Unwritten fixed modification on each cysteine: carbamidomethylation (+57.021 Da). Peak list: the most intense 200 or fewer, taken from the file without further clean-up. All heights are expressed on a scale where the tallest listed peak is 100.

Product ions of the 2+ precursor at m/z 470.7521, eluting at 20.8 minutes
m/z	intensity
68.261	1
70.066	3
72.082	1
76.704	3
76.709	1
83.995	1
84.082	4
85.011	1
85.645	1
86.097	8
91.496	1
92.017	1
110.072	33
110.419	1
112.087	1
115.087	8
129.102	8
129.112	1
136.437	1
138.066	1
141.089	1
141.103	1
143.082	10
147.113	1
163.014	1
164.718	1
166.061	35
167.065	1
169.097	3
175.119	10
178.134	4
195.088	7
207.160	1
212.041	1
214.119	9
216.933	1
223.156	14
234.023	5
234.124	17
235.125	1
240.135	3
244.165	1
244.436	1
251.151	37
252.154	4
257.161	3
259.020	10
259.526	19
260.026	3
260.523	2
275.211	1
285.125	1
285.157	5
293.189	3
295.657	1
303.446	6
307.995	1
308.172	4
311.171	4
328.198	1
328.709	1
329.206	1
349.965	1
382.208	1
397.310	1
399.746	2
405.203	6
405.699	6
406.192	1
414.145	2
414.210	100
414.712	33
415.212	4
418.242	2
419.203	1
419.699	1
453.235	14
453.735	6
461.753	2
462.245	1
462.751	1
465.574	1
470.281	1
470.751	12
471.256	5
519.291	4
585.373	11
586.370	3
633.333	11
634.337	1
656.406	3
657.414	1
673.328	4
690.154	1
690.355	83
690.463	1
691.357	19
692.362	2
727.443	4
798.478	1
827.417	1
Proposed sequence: IHGNTGSVR
Reliability: confident, 99%
Mods: none
Molecular formula: C38H65N15O13
Theoretical neutral mass: 939.4886 Da
Matched intensity: 62%
Backbone bonds with an ion: 6 of 8
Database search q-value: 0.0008
Organism: Drosophila virilis
Fragment matches: 72.08 Imm-V; 86.10 Imm-L/I; 110.07 Imm-H; 112.09 Imm-R-17; 175.12 y1; 195.09 int(HG); 223.16 a2; 251.15 b2; 252.15 b2 isotope; 257.16 y2-17; 308.17 b3; 405.20 y8-18(2+); 405.70 y8-17(2+); 414.21 y8(2+); 414.71 y8(2+) isotope; 415.21 y8(2+) 2nd isotope; 418.24 y4; 470.75 parent(2+); 471.26 parent(2+) isotope; 519.29 y5; 633.33 y6; 634.34 y6 isotope; 673.33 y7-17; 690.36 y7; 691.36 y7 isotope; 692.36 y7 2nd isotope; 827.42 y8

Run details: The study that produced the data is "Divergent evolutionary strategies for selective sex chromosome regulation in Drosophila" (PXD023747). The origin of the sample is Drosophila virilis. Sample details: treatment: FLAG pull-down of MSL2vir-FLAG; extract: anti-FLAG affinity purification, on-bead tryptic digest. Enzyme used for proteolysis: trypsin. Instrument: Q Exactive HF, HCD.